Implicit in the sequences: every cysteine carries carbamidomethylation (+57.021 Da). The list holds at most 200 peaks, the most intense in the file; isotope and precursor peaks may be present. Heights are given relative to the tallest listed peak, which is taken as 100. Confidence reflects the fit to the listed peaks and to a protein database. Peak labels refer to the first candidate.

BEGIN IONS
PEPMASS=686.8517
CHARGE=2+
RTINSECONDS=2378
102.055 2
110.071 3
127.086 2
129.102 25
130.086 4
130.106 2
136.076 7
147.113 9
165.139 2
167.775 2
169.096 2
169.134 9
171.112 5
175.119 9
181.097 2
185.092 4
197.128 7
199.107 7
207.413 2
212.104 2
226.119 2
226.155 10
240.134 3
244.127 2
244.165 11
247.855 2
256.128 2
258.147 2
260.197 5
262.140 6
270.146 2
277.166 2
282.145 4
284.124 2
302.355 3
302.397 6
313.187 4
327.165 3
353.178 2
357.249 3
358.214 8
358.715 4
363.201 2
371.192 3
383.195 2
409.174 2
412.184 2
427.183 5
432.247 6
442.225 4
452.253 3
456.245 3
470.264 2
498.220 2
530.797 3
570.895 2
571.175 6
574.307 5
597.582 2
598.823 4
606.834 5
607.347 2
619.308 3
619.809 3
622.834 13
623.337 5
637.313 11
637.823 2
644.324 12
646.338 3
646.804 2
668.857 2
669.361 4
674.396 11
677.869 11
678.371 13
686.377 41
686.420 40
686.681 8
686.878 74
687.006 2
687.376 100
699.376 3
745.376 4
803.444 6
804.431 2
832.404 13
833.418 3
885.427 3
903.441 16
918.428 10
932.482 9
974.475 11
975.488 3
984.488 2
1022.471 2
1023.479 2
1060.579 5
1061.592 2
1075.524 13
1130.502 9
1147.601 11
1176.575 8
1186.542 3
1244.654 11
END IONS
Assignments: 147.113 y(1), 262.140 y(2), 432.247 y(4), 644.324 y(6), 745.376 y(7), 832.404 y(8), 903.441 y(9), 974.475 y(10), 1075.524 y(11), 1176.575 y(12), 637.313 y(13)++, 197.128 b(2), 470.264 b(5), 129.102 y(1)-H2O, 130.086 y(1)-NH3, 244.127 y(2)-H2O, 885.427 y(9)-H2O, 452.253 b(5)-H2O, 169.134 a(2), 284.124 PDA internal, 371.192 PTTA internal, 383.195 PDAV internal, 442.225 PTTAA internal, 498.220 PDAVD internal, 130.106 y(1)-H2O M+1, 637.823 y(13)++ M+1, 833.418 y(8) M+1, 975.488 y(10) M+1
Ranked matches:
- VPTTAASTPDAVDK, confident, 99%
Modifications: none
Chemical formula: C58H97N15O23
Calculated monoisotopic mass: 1371.6882 Da
Precursor error: +0.5 ppm
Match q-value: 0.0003
Residues whose order the peaks leave open: P9-D10, A11-V12

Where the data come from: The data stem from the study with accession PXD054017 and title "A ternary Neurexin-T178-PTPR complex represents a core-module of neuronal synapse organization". Species in the dataset: Mus musculus and Rattus norvegicus. Recorded for this sample: material: brain membrane fraction; treatment: none (input membranes); method: Q Exactive HF-X, HCD top25. The enzyme used for digestion was trypsin. Fragment ions were generated by HCD.